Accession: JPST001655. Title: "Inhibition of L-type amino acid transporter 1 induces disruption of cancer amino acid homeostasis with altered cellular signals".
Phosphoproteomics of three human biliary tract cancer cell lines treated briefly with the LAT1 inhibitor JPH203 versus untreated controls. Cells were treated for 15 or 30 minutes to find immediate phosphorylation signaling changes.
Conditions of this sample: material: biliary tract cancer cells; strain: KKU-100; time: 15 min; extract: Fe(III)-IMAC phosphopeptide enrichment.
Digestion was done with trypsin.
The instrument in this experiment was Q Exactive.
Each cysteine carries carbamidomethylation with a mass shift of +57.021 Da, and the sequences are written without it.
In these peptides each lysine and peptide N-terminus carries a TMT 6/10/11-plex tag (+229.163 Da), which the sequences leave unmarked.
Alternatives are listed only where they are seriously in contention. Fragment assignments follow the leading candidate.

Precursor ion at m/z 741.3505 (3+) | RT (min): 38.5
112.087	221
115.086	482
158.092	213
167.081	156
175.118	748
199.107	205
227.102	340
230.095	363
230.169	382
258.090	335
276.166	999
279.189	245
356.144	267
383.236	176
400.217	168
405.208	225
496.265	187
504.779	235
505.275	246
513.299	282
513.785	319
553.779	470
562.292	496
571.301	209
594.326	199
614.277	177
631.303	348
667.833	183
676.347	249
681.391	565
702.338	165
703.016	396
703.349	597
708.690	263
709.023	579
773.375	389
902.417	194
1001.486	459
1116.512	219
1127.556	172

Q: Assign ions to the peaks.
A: 175.118 -> y1 +R, 276.166 -> y2 +T, 405.208 -> y3 +E, 631.303 -> y5 +PE, 702.338 -> y6 +A, 773.375 -> y7 +A, 902.417 -> y8 +E, 1001.486 -> y9 +V, 1116.512 -> y10 +D, 158.092 -> y1-NH3, 614.277 -> y5-NH3, 383.236 -> b5-H3PO4++, 504.779 -> b7-H3PO4++, 562.292 -> b8-H3PO4++, 676.347 -> b10-H3PO4++, 708.690 -> p-H3PO4+++, 199.107 -> int PE-CO, 227.102 -> int PE, 356.144 -> int PEE, 112.087 -> imm R-NH3, 230.169 -> whole tag, 709.023 -> p-H3PO4+++ isotope

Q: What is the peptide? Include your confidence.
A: {"GRRPS(ph)QDDVEAAPEETR": "99%"}